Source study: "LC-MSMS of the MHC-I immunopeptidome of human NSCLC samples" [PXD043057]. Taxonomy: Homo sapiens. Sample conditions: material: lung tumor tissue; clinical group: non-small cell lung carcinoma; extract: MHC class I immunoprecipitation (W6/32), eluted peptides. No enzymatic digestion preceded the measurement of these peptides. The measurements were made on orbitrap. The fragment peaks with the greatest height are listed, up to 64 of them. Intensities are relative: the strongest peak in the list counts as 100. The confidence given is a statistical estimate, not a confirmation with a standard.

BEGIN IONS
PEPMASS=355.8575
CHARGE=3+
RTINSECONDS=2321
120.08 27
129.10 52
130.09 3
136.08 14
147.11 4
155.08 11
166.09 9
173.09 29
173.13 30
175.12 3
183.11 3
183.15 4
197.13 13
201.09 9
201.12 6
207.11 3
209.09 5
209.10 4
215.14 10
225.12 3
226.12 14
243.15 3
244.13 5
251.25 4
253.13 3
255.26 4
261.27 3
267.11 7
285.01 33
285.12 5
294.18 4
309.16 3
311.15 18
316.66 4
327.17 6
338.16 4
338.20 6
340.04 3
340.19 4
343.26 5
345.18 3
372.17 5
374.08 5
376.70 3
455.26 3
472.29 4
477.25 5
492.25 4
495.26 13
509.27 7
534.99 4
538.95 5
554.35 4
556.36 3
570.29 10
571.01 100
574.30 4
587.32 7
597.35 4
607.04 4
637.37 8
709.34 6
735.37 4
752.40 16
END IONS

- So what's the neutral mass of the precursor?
  A neutral mass of 1064.551 Da follows from (m/z − 1.00728) × 3.

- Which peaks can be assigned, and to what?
  120.08,imm. F
166.09,y1
173.09,a2
201.09,b2
294.18,y2
376.70,y6 2+
492.25,y4-NH3
509.27,y4
637.37,y5
735.37,y6-NH3
752.40,y6

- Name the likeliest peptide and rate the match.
  #1 AELDKTNKF (99%)

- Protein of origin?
  Rho GTPase-activating protein 26 (ARHGAP26, Q9UNA1), residues 27 to 35.

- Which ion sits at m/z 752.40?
  The ion y6 gives the peak at m/z 752.40; it corresponds to the last 6 residues (DKTNKF), charge 1+.